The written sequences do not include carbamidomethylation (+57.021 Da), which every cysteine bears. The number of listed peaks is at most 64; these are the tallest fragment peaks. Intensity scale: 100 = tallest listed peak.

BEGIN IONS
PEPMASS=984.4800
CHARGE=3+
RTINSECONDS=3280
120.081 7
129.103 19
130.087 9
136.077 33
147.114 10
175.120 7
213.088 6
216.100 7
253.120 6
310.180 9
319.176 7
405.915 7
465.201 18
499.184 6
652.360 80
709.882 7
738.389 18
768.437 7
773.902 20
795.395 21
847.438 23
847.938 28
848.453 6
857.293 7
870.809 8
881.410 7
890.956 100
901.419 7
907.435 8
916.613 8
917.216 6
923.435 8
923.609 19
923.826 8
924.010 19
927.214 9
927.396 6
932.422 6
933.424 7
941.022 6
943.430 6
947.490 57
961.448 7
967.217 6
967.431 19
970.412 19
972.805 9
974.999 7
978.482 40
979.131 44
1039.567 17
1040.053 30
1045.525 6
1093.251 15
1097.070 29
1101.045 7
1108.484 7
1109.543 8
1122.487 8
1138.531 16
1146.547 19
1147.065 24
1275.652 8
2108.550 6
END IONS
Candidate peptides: {"QSGEDNQDLAISFAGN[Deamidated]GLSALRTSGSQAR": "strong"}
PTMs: deamidation on N16
Molecular formula: C120H195N39O48
Precursor mass error: +5.6 ppm
Intensity explained: 45%
Protein: Defensin alpha 5 (DEFA5, Q01523)
Fragment matches: 120.08 -> immonium F | 175.12 -> y1 | 216.10 -> b2 | 499.18 -> b5-H2O | 652.36 -> y13++ | 709.88 -> y14++ | 738.39 -> y15++ | 773.90 -> y16++ | 847.44 -> y17++ | 847.94 -> y17++ iso1 | 857.29 -> b8-NH3 | 890.96 -> y18++ | 947.49 -> y19++ | 978.48 -> precursor-H2O+++ | 1039.57 -> y21++ | 1097.07 -> y22++ | 1275.65 -> y25++

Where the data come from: Sample source (organism): Homo sapiens. Proteins were proteolysed with trypsin. Fragmentation type: HCD.